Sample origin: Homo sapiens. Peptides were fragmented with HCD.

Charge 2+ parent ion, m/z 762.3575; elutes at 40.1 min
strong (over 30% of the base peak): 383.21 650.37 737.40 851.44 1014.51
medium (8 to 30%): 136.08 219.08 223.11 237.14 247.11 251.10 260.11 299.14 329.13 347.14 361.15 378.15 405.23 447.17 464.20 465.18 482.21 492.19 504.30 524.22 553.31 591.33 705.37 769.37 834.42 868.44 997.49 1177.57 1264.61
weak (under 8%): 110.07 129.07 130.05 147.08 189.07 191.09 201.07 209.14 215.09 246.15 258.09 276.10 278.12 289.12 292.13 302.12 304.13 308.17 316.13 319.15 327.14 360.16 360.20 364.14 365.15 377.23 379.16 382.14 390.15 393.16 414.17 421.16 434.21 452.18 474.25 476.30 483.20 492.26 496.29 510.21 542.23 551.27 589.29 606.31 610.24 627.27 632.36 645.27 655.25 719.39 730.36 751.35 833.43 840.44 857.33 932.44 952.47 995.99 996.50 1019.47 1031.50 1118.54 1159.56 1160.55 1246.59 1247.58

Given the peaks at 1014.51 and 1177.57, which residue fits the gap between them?
The gap amounts to 163.06; the matching residue is tyrosine (Y) at residue mass 163.06.

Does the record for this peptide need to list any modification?
No modification to report.

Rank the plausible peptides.
AGMSYYNSPGLHVQ (99%)

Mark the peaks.
147.08 is y1, 246.15 is y2, 383.21 is y3, 496.29 is y4, 553.31 is y5, 650.37 is y6, 737.40 is y7, 851.44 is y8, 1014.51 is y9, 1177.57 is y10, 589.29 is y10(2+), 1264.61 is y11, 129.07 is b2, 260.11 is b3, 347.14 is b4, 510.21 is b5, 130.05 is y1-NH3, 719.39 is y7-H2O, 360.20 is y7-H2O(2+), 833.43 is y8-H2O, 834.42 is y8-NH3, 996.50 is y9-H2O, 997.49 is y9-NH3, 1159.56 is y10-H2O, 1160.55 is y10-NH3, 1246.59 is y11-H2O, 1247.58 is y11-NH3, 329.13 is b4-H2O, 492.19 is b5-H2O, 655.25 is b6-H2O, 319.15 is a4, 482.21 is a5, 189.07 is GM internal, 191.09 is MS-CO internal, 201.07 is MS-H2O internal, 209.14 is HV-CO internal, 219.08 is MS internal, 223.11 is SY-CO internal, 237.14 is HV internal, 251.10 is SY internal, 258.09 is GMS-H2O internal, 276.10 is GMS internal, 278.12 is YN internal, 299.14 is YY-CO internal, 308.17 is GLH internal, 327.14 is YY internal, 364.14 is MSY-H2O internal, 365.15 is YNS internal, 382.14 is MSY internal, 405.23 is PGLH internal, 414.17 is SYY internal, 504.30 is PGLHV internal, 110.07 is immonium H, 136.08 is immonium Y

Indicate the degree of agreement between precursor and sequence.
+8.5 ppm, based on a calculated m/z of 762.3510.

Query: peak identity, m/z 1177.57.
m/z 1177.57 is y10: the last 10 residues (YYNSPGLHVQ), charge 1+.